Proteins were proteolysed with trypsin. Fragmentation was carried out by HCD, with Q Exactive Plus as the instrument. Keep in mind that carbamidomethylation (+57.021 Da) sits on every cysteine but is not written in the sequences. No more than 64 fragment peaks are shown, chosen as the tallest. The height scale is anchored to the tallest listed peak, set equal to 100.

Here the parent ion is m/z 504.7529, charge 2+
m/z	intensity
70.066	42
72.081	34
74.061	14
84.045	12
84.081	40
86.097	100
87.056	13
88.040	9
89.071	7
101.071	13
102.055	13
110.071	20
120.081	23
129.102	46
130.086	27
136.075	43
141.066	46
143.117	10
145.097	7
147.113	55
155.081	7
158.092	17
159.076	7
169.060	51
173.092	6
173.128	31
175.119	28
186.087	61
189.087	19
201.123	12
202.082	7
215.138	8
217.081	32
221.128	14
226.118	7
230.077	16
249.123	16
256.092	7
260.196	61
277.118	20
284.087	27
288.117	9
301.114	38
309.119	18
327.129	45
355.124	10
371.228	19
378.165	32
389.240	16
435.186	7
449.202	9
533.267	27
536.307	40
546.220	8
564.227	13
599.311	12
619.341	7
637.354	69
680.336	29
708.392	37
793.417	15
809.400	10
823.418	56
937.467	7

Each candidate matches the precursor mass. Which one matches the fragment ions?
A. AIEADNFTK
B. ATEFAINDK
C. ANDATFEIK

Which one? C, ANDATFEIK. For the b and y ions, the match counts are 2 for A, 4 for B and 10 for C.

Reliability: 99%
Fragment ions: 74.061 Imm-T, 84.045 Imm-E-H2O, 84.081 Imm-K-NH3, 86.097 Imm-L/I, 87.056 Imm-N, 88.040 Imm-D, 102.055 Imm-E, 120.081 Imm-F, 129.102 y(1)-H2O+, 130.086 y(1)-NH3+, 145.097 int AT-CO, 147.113 y(1)+, 155.081 int AT-H2O, 158.092 a(2)+, 169.060 b(2)-NH3+, 173.092 int AT, 186.087 b(2)+, 202.082 int ND-CO, 221.128 int TF-CO, 230.077 int ND, 249.123 int TF, 260.196 y(2)+, 277.118 int FE, 284.087 b(3)-NH3+, 288.117 int DAT, 301.114 b(3)+, 355.124 b(4)-NH3+, 371.228 y(3)-H2O+, 378.165 int TFE, 389.240 y(3)+, 435.186 int DATF, 449.202 int ATFE, 536.307 y(4)+, 619.341 y(5)-H2O+, 637.354 y(5)+, 708.392 y(6)+, 823.418 y(7)+, 937.467 y(8)+